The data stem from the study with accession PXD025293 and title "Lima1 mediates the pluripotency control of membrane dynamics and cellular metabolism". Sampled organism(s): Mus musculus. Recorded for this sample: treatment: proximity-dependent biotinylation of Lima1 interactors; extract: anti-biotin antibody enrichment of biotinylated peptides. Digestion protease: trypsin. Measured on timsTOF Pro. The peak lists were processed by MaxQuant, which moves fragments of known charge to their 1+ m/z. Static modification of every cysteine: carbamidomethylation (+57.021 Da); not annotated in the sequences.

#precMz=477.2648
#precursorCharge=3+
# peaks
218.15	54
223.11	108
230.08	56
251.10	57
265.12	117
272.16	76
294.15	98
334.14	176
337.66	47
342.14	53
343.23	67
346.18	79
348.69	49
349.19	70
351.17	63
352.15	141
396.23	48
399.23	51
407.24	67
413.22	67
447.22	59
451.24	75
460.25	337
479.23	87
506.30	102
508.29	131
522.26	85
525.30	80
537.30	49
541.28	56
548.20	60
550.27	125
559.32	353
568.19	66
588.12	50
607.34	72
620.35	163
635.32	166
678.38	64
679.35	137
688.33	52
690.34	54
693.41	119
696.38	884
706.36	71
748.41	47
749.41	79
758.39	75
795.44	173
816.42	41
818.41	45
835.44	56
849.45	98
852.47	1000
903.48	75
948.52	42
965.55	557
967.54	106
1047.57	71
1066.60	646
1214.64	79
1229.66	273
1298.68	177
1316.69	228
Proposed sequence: LSYTLGVHVNQAK
Confidence: 99%
Molecular formula: C64H104N18O19
Theoretical neutral mass: 1428.7725 Da
Precursor error: +0.0 ppm
Share of listed intensity explained: 68%
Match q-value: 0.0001
Protein match: DNA polymerase delta subunit 3 (Pold3, Q9EQ28)
Termini: one end was not made by the enzyme
Residues the ladder does not order: N10-Q11, A12-K13
Matched peaks: y2 = 218.15; y4 = 460.25; y5 = 559.32; y6 = 696.38; y6++ = 348.69; y7 = 795.44; y8 = 852.47; y9 = 965.55; y10 = 1066.60; y11 = 1229.66; y12 = 1316.69; y6-NH3 = 679.35; y8-NH3 = 835.44; y9-NH3 = 948.52; y12-H2O = 1298.68; b3-H2O = 346.18; b4-H2O = 447.22; int(SY-CO) = 223.11; int(SY) = 251.10; int(YT) = 265.12; int(GVH) = 294.15; int(SYT-H2O) = 334.14; int(SYT) = 352.15; int(LGVH) = 407.24; int(VNQA) = 413.22; int(HVNQ) = 479.23